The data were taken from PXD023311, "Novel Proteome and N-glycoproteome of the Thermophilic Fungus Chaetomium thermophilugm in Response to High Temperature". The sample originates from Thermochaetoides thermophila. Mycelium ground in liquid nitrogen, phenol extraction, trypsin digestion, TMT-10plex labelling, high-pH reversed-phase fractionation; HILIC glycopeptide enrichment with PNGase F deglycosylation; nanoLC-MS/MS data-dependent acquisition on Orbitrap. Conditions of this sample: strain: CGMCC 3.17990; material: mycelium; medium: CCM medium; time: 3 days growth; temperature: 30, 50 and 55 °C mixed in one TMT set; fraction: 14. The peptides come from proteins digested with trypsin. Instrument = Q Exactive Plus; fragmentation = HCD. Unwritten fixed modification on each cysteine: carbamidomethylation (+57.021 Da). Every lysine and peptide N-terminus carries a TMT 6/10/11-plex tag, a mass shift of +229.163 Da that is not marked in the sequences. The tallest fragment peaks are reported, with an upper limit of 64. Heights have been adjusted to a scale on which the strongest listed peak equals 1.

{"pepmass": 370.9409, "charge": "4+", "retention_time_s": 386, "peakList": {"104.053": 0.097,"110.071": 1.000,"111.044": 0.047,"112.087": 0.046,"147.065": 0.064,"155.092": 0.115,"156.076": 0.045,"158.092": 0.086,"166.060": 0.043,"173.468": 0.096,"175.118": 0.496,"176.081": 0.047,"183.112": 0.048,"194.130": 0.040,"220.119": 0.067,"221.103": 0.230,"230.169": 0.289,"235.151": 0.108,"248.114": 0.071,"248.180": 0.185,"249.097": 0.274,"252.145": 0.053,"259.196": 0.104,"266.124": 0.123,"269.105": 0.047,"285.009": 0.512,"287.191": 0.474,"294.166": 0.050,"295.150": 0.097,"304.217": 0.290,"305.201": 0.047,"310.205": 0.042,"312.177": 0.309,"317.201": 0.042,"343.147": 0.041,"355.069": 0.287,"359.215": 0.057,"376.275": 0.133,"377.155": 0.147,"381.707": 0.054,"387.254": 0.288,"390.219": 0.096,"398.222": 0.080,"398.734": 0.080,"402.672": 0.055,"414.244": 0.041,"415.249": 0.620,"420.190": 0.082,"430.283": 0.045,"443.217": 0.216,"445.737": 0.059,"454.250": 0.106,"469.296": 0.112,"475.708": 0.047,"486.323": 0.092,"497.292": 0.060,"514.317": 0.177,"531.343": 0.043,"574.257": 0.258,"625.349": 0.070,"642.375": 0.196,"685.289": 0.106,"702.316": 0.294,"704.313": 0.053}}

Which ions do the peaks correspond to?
[(175.118, "y1 +R"), (312.177, "y2 +H"), (443.217, "y3 +M"), (574.257, "y4 +M"), (702.316, "y5 +Q"), (420.190, "y6 2+ +H"), (287.191, "b1 +G"), (415.249, "b2 +Q"), (514.317, "b3 +V"), (642.375, "b4 +Q"), (390.219, "b5 2+ +H"), (454.250, "b6 2+ +Q"), (158.092, "y1-NH3"), (294.166, "y2-H2O"), (295.150, "y2-NH3"), (685.289, "y5-NH3"), (343.147, "y5-NH3 2+"), (475.708, "y7-NH3 2+"), (398.222, "b2-NH3"), (497.292, "b3-NH3"), (625.349, "b4-NH3"), (381.707, "b5-NH3 2+"), (445.737, "b6-NH3 2+"), (259.196, "a1"), (387.254, "a2"), (486.323, "a3"), (266.124, "internal QH"), (269.105, "internal MH"), (104.053, "imm(M)"), (110.071, "imm(H)"), (112.087, "imm(R-NH3)"), (230.169, "whole tag")]

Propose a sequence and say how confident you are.
- GQVQHQMMHR (0.99)